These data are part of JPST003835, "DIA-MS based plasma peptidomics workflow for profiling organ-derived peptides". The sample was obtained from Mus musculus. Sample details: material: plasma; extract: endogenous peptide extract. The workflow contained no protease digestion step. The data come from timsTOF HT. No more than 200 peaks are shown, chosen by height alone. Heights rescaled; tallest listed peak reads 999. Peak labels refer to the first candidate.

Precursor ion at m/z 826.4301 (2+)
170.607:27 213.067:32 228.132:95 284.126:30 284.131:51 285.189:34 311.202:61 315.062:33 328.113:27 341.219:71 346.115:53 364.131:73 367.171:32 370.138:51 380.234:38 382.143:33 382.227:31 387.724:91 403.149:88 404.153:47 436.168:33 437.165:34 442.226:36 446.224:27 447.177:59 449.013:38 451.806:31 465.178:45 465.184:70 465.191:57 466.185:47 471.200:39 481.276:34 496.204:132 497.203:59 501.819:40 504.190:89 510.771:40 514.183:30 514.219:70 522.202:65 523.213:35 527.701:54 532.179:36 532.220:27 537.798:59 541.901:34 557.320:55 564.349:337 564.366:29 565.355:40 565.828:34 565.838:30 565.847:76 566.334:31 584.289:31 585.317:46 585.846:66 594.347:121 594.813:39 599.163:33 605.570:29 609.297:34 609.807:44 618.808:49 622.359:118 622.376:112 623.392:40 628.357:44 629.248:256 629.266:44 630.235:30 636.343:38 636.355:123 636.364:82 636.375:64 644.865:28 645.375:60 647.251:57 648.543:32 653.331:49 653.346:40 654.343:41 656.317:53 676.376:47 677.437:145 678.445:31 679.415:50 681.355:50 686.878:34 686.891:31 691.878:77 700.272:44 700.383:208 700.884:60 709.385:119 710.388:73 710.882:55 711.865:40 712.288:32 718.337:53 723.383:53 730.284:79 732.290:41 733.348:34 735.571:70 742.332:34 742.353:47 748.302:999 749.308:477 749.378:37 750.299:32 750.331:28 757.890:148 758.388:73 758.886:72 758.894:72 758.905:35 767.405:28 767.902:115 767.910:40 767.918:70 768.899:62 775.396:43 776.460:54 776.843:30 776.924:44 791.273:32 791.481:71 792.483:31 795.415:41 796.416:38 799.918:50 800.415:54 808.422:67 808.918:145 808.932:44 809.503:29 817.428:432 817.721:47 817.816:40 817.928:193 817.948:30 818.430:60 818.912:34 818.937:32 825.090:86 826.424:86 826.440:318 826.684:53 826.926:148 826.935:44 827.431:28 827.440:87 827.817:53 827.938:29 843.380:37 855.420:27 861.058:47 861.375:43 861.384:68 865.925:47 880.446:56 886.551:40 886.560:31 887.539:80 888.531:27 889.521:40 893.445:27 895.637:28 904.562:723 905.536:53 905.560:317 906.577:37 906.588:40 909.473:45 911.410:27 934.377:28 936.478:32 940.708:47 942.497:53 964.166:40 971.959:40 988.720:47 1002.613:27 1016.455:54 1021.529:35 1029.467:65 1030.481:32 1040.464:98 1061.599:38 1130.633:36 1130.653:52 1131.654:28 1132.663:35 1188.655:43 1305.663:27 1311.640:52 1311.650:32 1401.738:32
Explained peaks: 364.131 [y3 +EDT], 465.184 [y4 +T], 522.202 [y5 +G], 748.302 [y7 +PE], 861.384 [y8 +L], 1029.467 [y10 +PA], 1311.640 [y13 +GPK], 656.317 [y13^2+], 228.132 [b2 +QV], 341.219 [b3 +L], 623.392 [b6 +GPK], 791.481 [b8 +PA], 904.562 [b9 +L], 1130.653 [b11 +PE], 565.828 [b11^2+], 594.347 [b12^2+ +G], 644.865 [b13^2+ +T], 709.385 [b14^2+ +E], 447.177 [y4-H2O], 504.190 [y5-H2O], 730.284 [y7-H2O], 843.380 [y8-H2O], 618.808 [y12-H2O^2+], 380.234 [b4-H2O], 387.724 [b8-NH3^2+], 886.551 [b9-H2O], 887.539 [b9-NH3], 557.320 [b11-NH3^2+], 636.355 [b13-NH3^2+], 700.383 [b14-H2O^2+], 757.890 [b15-H2O^2+], 817.428 [p-H2O^2+], 826.424 [p^2+], 284.126 [internal PEG], 403.149 [internal GTED], 404.153 [internal GTED iso1], 466.185 [y4 iso1], 566.334 [b11^2+ iso1], 700.884 [b14-H2O^2+ iso1], 749.308 [y7 iso1], 758.388 [b15-H2O^2+ iso1], 758.886 [b15-H2O^2+ iso2], 758.894 [b15-H2O^2+ iso2], 792.483 [b8 iso1], 817.928 [p-H2O^2+ iso1], 818.430 [p-H2O^2+ iso2], 818.937 [p-H2O^2+ iso3], 826.926 [p^2+ iso1], 827.431 [p^2+ iso2], 827.938 [p^2+ iso3], 905.560 [b9 iso1], 1131.654 [b11 iso1], 1132.663 [b11 iso2]
Candidate: QVLGPKPALPEGTEDT
Match confidence: very high
Mods: none | Molecular formula: C72H118N18O26 | Calculated monoisotopic mass: 1650.8465 Da | Share of listed intensity explained: 45% | Bond coverage: 9 of 15 | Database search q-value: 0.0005 | Protein: Gelsolin (Gsn, P13020) | Position in protein: 270-285 | Protein's organism: Mus musculus | Observed mass: 1650.846 Da | Stretches of unproven order: Q1-V2, G4-K6, P7-A8, P10-E11, D15-T16